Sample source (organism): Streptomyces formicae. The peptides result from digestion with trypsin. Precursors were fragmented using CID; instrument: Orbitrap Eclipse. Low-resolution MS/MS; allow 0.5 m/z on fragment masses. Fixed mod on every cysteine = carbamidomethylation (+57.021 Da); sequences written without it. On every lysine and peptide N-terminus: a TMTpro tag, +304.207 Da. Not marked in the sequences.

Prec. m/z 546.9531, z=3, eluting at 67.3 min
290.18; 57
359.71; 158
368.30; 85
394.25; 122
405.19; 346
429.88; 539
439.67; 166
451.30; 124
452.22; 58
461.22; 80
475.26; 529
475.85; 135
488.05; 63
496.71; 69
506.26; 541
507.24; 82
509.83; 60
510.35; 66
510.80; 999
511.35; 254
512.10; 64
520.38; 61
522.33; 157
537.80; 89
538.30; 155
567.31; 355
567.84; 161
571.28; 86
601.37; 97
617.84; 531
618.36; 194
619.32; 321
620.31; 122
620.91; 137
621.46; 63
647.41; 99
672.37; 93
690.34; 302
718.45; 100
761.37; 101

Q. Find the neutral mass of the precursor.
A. The m/z less the proton mass (1.00728), all multiplied by 3, is 1637.837 Da.

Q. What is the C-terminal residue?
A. Arginine [R].

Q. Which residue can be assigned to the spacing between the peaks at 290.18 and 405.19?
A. Delta = 115.01; match: aspartate (D) (residue mass 115.03).

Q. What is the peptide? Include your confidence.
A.
  SIAAACAALTDDR - 99%

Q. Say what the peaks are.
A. 510.80 (b8++); 506.26 (y4); 617.84 (b10++); 475.26 (b7++); 567.31 (b9++); 405.19 (y3); 619.32 (y5); 690.34 (y6); 439.67 (b6++); 620.31 (y5 isotope); 761.37 (y7); 718.45 (b5); 647.41 (b4); 672.37 (y6-H2O); 507.24 (y4 isotope); 461.22 (y8++); 496.71 (y9++); 290.18 (y2)

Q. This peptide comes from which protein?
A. enoyl-CoA hydratase (KY5_5065, A0A291QF48), residues 40 to 52.

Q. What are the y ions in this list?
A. y2, y3, y4, y5, y6, y7, y8 and y9.

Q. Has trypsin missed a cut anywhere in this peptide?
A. No.

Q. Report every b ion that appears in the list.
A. b4, b5, b6, b7, b8, b9 and b10.